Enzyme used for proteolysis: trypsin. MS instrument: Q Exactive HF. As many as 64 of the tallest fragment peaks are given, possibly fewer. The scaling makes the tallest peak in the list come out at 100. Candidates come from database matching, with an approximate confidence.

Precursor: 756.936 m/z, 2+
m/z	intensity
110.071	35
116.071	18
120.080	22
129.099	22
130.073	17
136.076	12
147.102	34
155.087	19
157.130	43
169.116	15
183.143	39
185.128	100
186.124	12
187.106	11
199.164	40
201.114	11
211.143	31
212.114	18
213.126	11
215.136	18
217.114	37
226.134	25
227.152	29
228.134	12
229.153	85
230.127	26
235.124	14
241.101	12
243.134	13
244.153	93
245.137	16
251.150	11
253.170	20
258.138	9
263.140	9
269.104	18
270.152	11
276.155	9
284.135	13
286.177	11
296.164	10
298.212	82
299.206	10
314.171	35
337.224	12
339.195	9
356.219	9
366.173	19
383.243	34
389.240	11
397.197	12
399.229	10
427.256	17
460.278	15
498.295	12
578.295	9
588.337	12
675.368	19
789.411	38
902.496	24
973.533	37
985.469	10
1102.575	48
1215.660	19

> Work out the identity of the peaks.
185.128 b2; 298.212 b3; 1102.575 y11; 789.411 y8; 973.533 y10; 314.171 internal IEA; 902.496 y9; 1215.660 y12; 675.368 y7; 427.256 internal LIEA; 460.278 y4; 588.337 y6; 389.240 y3; 296.164 internal IEA-18; 276.155 y2; 356.219 internal LIE

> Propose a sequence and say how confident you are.
* ALLIEAINSGAALEK | 99%